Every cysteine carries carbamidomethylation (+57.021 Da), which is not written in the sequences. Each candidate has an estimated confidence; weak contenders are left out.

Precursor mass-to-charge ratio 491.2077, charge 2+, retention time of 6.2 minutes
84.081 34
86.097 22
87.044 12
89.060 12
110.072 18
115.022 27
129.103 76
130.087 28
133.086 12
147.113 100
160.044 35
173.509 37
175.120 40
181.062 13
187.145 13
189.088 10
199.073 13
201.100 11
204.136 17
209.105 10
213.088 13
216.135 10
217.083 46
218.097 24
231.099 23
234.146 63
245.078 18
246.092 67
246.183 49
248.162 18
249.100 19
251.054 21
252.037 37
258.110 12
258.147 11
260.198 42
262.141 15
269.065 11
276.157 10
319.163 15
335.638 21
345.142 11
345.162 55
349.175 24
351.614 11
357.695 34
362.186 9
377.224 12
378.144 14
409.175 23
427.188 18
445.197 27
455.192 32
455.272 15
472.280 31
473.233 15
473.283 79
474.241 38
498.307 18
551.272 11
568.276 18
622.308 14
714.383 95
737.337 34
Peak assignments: 147.113 [y1 +K], 248.162 [y2 +T], 551.272 [y5 +DST], 622.308 [y6 +A], 737.337 [y7 +D], 245.078 [b2 +DE], 129.103 [y1-H2O], 130.087 [y1-NH3], 217.083 [a2], 84.081 [immonium K-NH3]
Leading candidate: DEDADSTTK
Conf.: confident
Formula: C37H60N10O21
Mass error: +7.5 ppm
Explained intensity: 22%
Protein match: Heat shock protein 104 (HSP104, P31539)
Position in protein: 434-442
Organism: Saccharomyces cerevisiae
Precursor neutral mass: 980.401 Da
Order taken from the database: D1-E2, D5-T7

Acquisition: The origin of the sample is Saccharomyces cerevisiae. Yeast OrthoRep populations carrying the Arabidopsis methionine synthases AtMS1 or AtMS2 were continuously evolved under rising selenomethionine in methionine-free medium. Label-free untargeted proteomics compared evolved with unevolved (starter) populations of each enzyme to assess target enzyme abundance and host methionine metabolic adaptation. The protease here was trypsin. Peptides were fragmented with HCD.